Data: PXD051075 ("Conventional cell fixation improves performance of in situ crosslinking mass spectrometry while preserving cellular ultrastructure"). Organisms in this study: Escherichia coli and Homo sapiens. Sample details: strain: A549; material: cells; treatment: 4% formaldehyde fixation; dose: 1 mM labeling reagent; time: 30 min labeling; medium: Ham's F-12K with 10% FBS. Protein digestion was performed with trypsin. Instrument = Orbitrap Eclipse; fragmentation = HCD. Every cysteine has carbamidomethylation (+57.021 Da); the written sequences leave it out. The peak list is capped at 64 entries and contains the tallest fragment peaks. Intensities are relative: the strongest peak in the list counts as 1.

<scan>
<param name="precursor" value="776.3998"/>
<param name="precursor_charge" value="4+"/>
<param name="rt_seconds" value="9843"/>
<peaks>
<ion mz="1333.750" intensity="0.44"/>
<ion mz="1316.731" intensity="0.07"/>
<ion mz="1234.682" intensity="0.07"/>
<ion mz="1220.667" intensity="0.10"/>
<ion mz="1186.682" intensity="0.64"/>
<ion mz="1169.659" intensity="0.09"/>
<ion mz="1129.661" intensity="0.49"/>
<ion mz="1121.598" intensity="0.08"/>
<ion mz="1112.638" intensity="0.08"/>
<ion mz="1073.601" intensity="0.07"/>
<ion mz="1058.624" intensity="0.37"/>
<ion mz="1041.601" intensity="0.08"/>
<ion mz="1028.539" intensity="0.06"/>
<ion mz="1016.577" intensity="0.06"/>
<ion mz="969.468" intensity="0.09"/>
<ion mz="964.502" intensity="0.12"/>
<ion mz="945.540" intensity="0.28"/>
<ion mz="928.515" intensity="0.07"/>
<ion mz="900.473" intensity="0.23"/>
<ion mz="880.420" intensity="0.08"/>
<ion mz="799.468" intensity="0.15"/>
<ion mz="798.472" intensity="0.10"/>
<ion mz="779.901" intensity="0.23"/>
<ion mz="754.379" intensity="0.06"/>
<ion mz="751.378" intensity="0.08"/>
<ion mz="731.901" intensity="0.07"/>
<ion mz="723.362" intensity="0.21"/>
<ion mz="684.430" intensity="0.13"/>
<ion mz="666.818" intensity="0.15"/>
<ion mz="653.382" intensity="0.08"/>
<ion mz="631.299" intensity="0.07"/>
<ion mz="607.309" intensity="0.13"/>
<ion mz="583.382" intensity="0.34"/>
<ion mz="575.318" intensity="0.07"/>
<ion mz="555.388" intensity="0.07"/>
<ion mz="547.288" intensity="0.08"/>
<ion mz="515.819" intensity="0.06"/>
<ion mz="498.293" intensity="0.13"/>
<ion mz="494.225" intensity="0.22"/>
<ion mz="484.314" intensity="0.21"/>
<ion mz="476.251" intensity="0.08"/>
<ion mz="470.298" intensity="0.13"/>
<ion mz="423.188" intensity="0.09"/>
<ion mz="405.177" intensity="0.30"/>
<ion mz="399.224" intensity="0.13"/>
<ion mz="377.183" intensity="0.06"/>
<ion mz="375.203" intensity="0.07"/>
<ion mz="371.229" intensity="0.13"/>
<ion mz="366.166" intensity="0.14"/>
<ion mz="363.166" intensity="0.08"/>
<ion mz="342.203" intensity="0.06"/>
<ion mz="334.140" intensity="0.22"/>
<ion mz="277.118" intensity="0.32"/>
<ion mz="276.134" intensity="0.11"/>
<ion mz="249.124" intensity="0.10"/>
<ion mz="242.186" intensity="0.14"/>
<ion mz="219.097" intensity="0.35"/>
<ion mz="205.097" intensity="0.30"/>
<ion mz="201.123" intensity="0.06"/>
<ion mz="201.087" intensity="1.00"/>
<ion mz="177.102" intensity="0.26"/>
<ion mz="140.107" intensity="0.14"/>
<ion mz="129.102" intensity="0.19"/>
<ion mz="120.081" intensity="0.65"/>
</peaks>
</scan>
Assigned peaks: 631.299 is y11++ | 666.818 is y12++ | 723.362 is y13++ | 779.901 is y14++ | 964.502 is y17++ | 1028.539 is y18++ | 201.123 is b2 | 900.473 is b8 | 120.081 is imm. F
Top candidate: ISSLLEEQFQQGK[+56.0262]LLACIASRPGQCGR
Est. probability: 30%
Runners-up: none
Precursor neutral mass: 3101.570 Da